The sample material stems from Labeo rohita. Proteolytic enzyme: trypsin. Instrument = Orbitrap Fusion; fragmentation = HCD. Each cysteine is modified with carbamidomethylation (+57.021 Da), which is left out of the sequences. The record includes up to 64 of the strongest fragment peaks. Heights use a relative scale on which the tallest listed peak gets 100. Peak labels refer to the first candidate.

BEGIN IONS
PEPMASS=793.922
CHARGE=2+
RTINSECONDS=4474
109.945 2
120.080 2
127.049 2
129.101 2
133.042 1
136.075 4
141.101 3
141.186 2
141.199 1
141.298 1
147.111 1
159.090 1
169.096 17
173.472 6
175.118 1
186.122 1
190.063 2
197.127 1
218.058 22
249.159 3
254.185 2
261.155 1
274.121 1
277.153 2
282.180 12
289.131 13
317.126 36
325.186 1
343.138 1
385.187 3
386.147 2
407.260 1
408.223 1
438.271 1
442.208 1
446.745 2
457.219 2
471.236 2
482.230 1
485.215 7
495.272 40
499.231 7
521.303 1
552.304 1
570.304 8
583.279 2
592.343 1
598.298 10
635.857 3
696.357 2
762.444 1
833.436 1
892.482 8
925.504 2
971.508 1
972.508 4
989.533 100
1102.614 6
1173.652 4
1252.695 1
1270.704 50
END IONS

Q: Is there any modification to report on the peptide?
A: Nope.

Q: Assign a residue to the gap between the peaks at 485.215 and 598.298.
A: gap=113.083; residue=leucine or isoleucine (L/I); residue mass=113.084

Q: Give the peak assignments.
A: y(1) +R at 175.118 | y(4) +GYS at 482.230 | y(5) +T at 583.279 | y(6) +I at 696.357 | y(8) +PV at 892.482 | y(8)++ at 446.745 | y(9) +P at 989.533 | y(9)++ at 495.272 | y(10) +I at 1102.614 | y(11) +A at 1173.652 | y(12) +P at 1270.704 | y(12)++ at 635.857 | b(2) +CG at 218.058 | b(3) +V at 317.126 | b(5) +PA at 485.215 | b(6) +I at 598.298 | y(9)-NH3 at 972.508 | y(12)-H2O at 1252.695 | a(1) at 133.042 | a(2) at 190.063 | a(3) at 289.131 | a(5) at 457.219 | a(6) at 570.304 | internal-PA-CO at 141.101 | internal-PA at 169.096 | internal-VP at 197.127 | internal-PAI at 282.180 | internal-GVPA at 325.186 | internal-IPPV at 407.260 | imm Y at 136.075

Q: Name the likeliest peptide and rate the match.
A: {"CGVPAIPPVITGYSR": "99%"}

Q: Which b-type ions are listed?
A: b2, b3, b5 and b6.

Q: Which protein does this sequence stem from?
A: chymotrypsin (H4Q32_001478, A0ABQ8MI84), residues 19 to 33 (other genes whose proteins hold it: 3).

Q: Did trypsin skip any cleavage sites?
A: No.